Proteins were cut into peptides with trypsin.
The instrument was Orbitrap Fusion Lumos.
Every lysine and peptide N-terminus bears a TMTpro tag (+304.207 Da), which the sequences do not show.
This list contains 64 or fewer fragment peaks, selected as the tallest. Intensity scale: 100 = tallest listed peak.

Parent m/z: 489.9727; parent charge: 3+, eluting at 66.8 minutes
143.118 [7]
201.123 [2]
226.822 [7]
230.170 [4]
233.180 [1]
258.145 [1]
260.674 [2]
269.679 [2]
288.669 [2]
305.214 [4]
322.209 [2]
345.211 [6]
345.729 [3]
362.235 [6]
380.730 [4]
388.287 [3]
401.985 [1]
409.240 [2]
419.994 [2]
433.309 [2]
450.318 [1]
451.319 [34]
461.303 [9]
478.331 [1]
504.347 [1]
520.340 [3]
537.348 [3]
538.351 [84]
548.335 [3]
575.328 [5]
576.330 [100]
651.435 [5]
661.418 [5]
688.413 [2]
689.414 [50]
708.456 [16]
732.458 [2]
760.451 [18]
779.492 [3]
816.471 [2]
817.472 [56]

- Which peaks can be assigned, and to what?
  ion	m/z
b3	576.330
y2	538.351
b6	817.472
b4	689.414
y1	451.319
b5	760.451
y4	708.456
b2	461.303
b1	362.235
y3	651.435
a4	661.418
tag ion	305.214
y2-H2O	520.340
a3	548.335
y4-H2O^2	345.729
y5	779.492
y2^2	269.679
int. LS	201.123
a2	433.309
a5	732.458
y2-H2O^2	260.674
int. GLS	258.145

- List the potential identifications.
  GVDLAGLSK (99%)